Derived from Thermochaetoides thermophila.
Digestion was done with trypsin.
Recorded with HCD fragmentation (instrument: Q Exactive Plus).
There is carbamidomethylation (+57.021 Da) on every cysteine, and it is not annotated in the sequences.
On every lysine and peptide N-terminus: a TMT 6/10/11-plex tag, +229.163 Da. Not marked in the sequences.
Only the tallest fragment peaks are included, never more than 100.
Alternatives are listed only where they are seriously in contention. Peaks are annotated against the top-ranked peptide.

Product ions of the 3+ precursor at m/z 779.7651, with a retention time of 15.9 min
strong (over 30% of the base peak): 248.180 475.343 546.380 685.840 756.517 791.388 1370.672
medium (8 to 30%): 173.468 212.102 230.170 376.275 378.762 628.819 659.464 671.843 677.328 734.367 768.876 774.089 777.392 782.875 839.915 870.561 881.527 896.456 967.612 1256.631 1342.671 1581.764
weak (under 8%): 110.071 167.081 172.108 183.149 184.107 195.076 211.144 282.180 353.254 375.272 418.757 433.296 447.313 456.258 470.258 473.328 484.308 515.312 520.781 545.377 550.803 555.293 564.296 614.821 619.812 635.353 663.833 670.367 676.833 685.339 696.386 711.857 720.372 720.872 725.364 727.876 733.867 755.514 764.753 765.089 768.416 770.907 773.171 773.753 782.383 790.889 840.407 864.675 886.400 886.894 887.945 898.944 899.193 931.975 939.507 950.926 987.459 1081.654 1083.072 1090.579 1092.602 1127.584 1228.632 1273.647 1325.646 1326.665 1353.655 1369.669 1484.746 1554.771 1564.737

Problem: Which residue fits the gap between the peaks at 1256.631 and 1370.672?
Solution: Taking the difference yields 114.041, in agreement with asparagine (N), residue mass 114.043.

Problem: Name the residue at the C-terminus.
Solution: Lysine (K).

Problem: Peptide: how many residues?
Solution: 17 residues long.

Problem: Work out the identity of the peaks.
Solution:
- y1, 376.275
- y2, 475.343
- y3, 546.380
- y4, 659.464
- y5, 756.517
- y5^2, 378.762
- y6, 870.561
- y7, 967.612
- y7^2, 484.308
- y8, 1081.654
- b2, 515.312
- b6, 939.507
- b6^2, 470.258
- b7^2, 520.781
- b8, 1127.584
- b8^2, 564.296
- b9, 1256.631
- b9^2, 628.819
- b10, 1370.672
- b10^2, 685.840
- b11^2, 734.367
- b12, 1581.764
- b12^2, 791.388
- b13^2, 839.915
- b14^2, 896.456
- b15^2, 931.975
- b4-17, 696.386
- b8-18^2, 555.293
- b9-18^2, 619.812
- b10-17, 1353.655
- b10-18^2, 676.833
- b10-17^2, 677.328
- b11-18^2, 725.364
- b12-17, 1564.737
- b12-18^2, 782.383
- b12-17^2, 782.875
- b14-17^2, 887.945
- a9, 1228.632
- a10, 1342.671
- prec-18^3, 773.753
- prec-17^3, 774.089
- internal-PL-28, 183.149
- internal-NP-28, 184.107
- internal-PL, 211.144
- internal-NP, 212.102
- internal-PLA, 282.180
- cleaved tag, 230.170

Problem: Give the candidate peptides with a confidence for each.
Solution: ERPTPETSENPNPLAVK
Match confidence: 0.98

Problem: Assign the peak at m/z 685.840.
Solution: The peak at m/z 685.840 comes from b10^2, that is, the first 10 residues (ERPTPETSEN), charge 2+.

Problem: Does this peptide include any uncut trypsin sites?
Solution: No missed sites.

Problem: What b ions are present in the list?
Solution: b2, b6, b7, b8, b9, b10, b11, b12, b13, b14 and b15.

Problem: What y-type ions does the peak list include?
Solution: y1, y2, y3, y4, y5, y6, y7 and y8.